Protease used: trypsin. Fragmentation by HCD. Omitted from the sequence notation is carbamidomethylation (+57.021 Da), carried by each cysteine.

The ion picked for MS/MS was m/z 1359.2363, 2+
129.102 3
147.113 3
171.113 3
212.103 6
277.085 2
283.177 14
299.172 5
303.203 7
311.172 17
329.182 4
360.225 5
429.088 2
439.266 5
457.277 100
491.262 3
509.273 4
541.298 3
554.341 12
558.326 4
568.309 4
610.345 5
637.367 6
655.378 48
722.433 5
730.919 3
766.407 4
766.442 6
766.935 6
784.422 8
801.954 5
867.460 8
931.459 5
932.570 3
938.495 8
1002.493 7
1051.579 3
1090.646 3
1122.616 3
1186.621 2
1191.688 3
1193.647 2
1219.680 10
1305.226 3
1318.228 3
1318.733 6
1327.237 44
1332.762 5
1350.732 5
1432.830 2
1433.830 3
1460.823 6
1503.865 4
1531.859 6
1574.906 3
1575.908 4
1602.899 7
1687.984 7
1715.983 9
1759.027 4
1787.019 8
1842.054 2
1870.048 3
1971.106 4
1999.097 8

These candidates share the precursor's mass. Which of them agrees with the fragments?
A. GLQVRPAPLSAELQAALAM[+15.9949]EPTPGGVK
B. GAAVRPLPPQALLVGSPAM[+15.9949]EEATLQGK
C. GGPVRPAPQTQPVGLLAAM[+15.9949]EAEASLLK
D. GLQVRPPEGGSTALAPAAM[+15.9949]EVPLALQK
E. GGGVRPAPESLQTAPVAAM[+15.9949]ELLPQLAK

It is A, GLQVRPAPLSAELQAALAM[+15.9949]EPTPGGVK.

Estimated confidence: high, 99%
Ions assigned:
- y1-H2O, 129.102
- y1, 147.113
- b2, 171.113
- internal-PGG, 212.103
- internal-M[+15.9949]E, 277.085
- b3, 299.172
- y3, 303.203
- internal-PGGV, 311.172
- y4, 360.225
- y5, 457.277
- internal-PTPGGV, 509.273
- y6-NH3, 541.298
- b5, 554.341
- y6, 558.326
- y7-H2O, 637.367
- y7, 655.378
- b7, 722.433
- b14 2+, 730.919
- y8-H2O, 766.407
- y8, 784.422
- b16 2+, 801.954
- y9-CH4SO, 867.460
- y9, 931.459
- b9, 932.570
- y10-CH4SO, 938.495
- y10, 1002.493
- y11-CH4SO, 1051.579
- b11, 1090.646
- y12-CH4SO, 1122.616
- y12, 1186.621
- a12, 1191.688
- y13-CH4SO, 1193.647
- b12, 1219.680
- prec-CH4SO 2+, 1327.237
- b13, 1332.762
- prec-NH3 2+, 1350.732
- a14, 1432.830
- a14 isotope, 1433.830
- b14, 1460.823
- a15, 1503.865
- b15, 1531.859
- a16, 1574.906
- a16 isotope, 1575.908
- b16, 1602.899
- a17, 1687.984
- b17, 1715.983
- a18, 1759.027
- b18, 1787.019
- b19-CH4SO, 1870.048
- b20-CH4SO, 1999.097